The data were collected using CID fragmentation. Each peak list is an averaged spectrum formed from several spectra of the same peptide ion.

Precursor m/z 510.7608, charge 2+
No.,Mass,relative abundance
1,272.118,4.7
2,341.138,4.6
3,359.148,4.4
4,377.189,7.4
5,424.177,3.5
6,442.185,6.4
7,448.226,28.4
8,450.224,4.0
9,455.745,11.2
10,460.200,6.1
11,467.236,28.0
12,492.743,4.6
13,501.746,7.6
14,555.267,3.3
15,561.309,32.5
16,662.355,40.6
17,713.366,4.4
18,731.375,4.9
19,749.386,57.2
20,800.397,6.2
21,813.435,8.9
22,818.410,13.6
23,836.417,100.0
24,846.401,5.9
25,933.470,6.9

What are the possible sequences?
1. SPSSTIAAMR (0.99)

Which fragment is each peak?
836.417: y(8); 749.386: y(7); 662.355: y(6); 561.309: y(5); 448.226: y(4); 467.236: y(9)(2+); 818.410: y(8)-18; 501.746: parent-18(2+); 377.189: y(3); 933.470: y(9); 442.185: b(5)-18; 460.200: b(5); 846.401: b(9); 731.375: y(7)-18; 272.118: b(3); 341.138: b(4)-18; 359.148: b(4); 555.267: b(6)-18

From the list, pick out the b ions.
b3, b4, b5 and b9.